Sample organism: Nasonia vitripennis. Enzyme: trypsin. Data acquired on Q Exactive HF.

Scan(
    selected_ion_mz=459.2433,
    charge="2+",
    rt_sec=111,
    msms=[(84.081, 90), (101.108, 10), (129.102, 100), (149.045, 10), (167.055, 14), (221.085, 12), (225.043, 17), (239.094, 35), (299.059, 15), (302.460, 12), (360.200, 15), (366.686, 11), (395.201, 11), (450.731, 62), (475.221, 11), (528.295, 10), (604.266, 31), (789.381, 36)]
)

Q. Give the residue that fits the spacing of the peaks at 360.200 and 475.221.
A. Gap of 115.021 observed, consistent with residue mass 115.027 for aspartate (D).

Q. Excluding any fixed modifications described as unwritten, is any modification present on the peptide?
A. No reportable modification.

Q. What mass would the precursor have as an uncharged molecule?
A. The value is 916.472 Da, the product of (m/z − 1.00728) and 2.

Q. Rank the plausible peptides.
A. KGKEDANR
Reliability: firm

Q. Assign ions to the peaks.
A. imm K-NH3 at 84.081; prec-NH3++ at 450.731; y7 at 789.381; y5 at 604.266; y3 at 360.200; y6++ at 366.686; y4 at 475.221; y7++ at 395.201; a1 at 101.108

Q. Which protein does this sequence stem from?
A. FUN14 domain-containing protein 1 (A0A7M7QWG4), residues 31 to 38; the same sequence is also encoded elsewhere (other genes: 2).